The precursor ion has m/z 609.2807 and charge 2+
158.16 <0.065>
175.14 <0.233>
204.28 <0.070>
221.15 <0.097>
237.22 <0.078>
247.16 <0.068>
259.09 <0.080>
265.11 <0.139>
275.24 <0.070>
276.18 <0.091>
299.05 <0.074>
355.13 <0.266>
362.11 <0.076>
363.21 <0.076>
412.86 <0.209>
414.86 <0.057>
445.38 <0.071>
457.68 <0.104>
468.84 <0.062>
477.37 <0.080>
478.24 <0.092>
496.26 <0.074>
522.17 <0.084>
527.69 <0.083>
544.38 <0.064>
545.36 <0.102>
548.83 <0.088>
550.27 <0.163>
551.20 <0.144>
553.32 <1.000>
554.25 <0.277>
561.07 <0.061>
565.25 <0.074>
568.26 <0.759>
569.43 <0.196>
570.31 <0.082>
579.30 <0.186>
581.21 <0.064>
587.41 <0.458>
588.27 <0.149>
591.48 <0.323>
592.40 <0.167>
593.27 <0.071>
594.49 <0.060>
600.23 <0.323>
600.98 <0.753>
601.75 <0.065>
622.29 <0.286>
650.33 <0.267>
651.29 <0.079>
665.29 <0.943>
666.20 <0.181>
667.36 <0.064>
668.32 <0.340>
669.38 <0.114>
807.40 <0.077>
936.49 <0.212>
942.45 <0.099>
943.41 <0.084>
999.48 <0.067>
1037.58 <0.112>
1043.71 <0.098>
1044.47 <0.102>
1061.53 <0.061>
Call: YTERN(+0.98)GGYTR, probability 99%
Modified residues: deamidation on N5 | Calculated mass: 1216.5473 Da | Intensity explained: 47% | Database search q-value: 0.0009 | Neutral mass: 1216.547 Da
Labelled peaks:
158.16 <0.065> y1-NH3
175.14 <0.233> y1
204.28 <0.070> ?
221.15 <0.097> ?
237.22 <0.078> a2
247.16 <0.068> b2-H2O
259.09 <0.080> y2-NH3
265.11 <0.139> b2
275.24 <0.070> ?
276.18 <0.091> y2
299.05 <0.074> ?
355.13 <0.266> ?
362.11 <0.076> ?
363.21 <0.076> ?
412.86 <0.209> y7^2
414.86 <0.057> ?
445.38 <0.071> ?
457.68 <0.104> ?
468.84 <0.062> ?
477.37 <0.080> y8^2
478.24 <0.092> y4-H2O
496.26 <0.074> y4
522.17 <0.084> ?
527.69 <0.083> y9^2
544.38 <0.064> ?
545.36 <0.102> ?
548.83 <0.088> ?
550.27 <0.163> b4
551.20 <0.144> ?
553.32 <1.000> y5
554.25 <0.277> y5 M+1
561.07 <0.061> ?
565.25 <0.074> ?
568.26 <0.759> ?
569.43 <0.196> ?
570.31 <0.082> ?
579.30 <0.186> ?
581.21 <0.064> ?
587.41 <0.458> ?
588.27 <0.149> ?
591.48 <0.323> ?
592.40 <0.167> ?
593.27 <0.071> ?
594.49 <0.060> ?
600.23 <0.323> p-H2O^2
600.98 <0.753> ?
601.75 <0.065> ?
622.29 <0.286> ?
650.33 <0.267> y6-H2O
651.29 <0.079> ?
665.29 <0.943> b5
666.20 <0.181> b5 M+1
667.36 <0.064> ?
668.32 <0.340> y6
669.38 <0.114> y6 M+1
807.40 <0.077> y7-NH3
936.49 <0.212> y8-NH3
942.45 <0.099> b8
943.41 <0.084> ?
999.48 <0.067> ?
1037.58 <0.112> ?
1043.71 <0.098> ?
1044.47 <0.102> ?
1061.53 <0.061> ?

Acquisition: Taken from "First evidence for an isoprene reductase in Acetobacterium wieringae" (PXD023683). Sample conditions: organism: enrichment culture (Acetobacterium wieringae and Comamonas sp.); material: cells; medium: H2/bicarbonate minimal medium; treatment: isoprene; time: 10 days. Digestion protease: trypsin. Acquisition details: instrument Orbitrap Fusion Lumos, fragmentation HCD. Fragment tolerance: 0.5 m/z.